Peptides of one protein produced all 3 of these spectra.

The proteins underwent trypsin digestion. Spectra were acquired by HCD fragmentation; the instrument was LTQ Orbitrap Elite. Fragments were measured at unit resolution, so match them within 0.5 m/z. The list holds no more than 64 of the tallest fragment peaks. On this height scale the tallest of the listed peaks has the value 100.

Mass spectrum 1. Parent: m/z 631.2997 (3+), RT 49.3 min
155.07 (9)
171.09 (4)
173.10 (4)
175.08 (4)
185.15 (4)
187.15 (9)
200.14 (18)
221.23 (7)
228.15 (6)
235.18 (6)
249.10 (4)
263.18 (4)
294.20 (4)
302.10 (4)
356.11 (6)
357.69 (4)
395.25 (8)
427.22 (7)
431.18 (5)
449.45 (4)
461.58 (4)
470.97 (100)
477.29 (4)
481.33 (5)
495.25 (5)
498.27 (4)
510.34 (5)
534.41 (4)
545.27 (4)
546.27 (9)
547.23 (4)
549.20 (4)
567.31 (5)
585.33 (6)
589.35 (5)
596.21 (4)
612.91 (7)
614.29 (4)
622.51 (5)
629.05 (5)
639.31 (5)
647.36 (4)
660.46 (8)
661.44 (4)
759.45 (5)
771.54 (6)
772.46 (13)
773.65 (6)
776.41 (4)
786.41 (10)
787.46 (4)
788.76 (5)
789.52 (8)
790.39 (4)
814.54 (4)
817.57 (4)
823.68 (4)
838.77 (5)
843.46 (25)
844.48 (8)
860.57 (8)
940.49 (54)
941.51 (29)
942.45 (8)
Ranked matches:
1. NIQAASFGYPGFEDTFK: 99%
Peak labels: y2 (294.20); y3 (395.25); y4 (510.34); y5 (639.31); y6 (786.41); y7 (843.46); y8 (940.49); y8++ (470.97); b2 (228.15); b4 (427.22); b5 (498.27); b6 (585.33); b8 (789.52); b6-H2O (567.31); a2 (200.14); y6 isotope (787.46); b8 isotope (790.39); y7 isotope (844.48); y8 isotope (941.51)

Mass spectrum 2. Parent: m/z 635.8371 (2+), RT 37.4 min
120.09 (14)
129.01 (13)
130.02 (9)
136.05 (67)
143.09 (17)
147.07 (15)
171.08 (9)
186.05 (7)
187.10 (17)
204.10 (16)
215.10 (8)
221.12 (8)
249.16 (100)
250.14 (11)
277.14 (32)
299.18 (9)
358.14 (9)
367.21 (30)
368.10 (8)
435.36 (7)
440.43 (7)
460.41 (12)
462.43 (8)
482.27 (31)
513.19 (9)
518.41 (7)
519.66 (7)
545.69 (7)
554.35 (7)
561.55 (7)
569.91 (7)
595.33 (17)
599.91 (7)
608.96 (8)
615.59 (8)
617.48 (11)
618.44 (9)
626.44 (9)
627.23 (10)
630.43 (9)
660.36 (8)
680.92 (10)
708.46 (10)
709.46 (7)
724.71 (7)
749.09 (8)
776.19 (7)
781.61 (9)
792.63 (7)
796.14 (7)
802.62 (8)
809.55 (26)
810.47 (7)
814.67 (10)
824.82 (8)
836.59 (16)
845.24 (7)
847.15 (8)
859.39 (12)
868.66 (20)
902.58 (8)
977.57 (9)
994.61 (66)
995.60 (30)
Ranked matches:
1. YLGQTLLDYGK: 99%
Peak labels: y1 (147.07); y2 (204.10); y3 (367.21); y4 (482.27); y5 (595.33); y6 (708.46); y7 (809.55); y9 (994.61); y10++ (554.35); b2 (277.14); y2-H2O (186.05); y2-NH3 (187.10); y8-H2O++ (460.41); a2 (249.16); y3 isotope (368.10); y7 isotope (810.47); y9 isotope (995.60)

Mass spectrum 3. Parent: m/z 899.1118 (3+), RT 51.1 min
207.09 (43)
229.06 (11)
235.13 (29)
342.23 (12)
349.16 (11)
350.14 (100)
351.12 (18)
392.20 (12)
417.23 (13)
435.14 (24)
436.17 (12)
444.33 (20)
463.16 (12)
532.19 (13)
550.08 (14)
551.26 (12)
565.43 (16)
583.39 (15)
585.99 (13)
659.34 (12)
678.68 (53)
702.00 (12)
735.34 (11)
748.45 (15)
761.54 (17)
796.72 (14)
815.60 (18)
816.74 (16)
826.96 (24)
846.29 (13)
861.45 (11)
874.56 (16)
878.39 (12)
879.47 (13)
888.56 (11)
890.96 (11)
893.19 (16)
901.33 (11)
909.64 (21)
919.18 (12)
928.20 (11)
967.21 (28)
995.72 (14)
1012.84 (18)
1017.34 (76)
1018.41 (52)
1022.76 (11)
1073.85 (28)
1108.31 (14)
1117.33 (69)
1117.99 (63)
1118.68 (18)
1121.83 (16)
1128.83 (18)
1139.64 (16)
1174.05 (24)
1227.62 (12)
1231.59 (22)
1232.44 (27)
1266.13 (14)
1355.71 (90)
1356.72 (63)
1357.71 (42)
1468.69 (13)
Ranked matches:
1. AYDISLTDANYIPHFDTVIEAQAK: 99%
Peak labels: y4 (417.23); y6 (659.34); y10 (1121.83); y12 (1355.71); y13 (1468.69); y13++ (735.34); y18++ (1017.34); y19++ (1073.85); y20++ (1117.33); y21++ (1174.05); b2 (235.13); b3 (350.14); b4 (463.16); b5 (550.08); b8 (879.47); b11 (1227.62); b16++ (919.18); b5-H2O (532.19); b23-H2O++ (1266.13); a2 (207.09); y12++ or y18+++ (678.68); b15++ or b8-H2O (861.45); precursor-H2O+++ (893.19); b3 isotope (351.12); y12 isotope (1356.72)

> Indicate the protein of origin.
Extracellular solute-binding protein family 1 (Ccel_0145, B8I4H9, Ruminiclostridium cellulolyticum).

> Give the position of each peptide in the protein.
YLGQTLLDYGK (149-159), NIQAASFGYPGFEDTFK (435-451), AYDISLTDANYIPHFDTVIEAQAK (453-476).

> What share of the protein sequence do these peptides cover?
Coverage = 52/530 residues = 10%.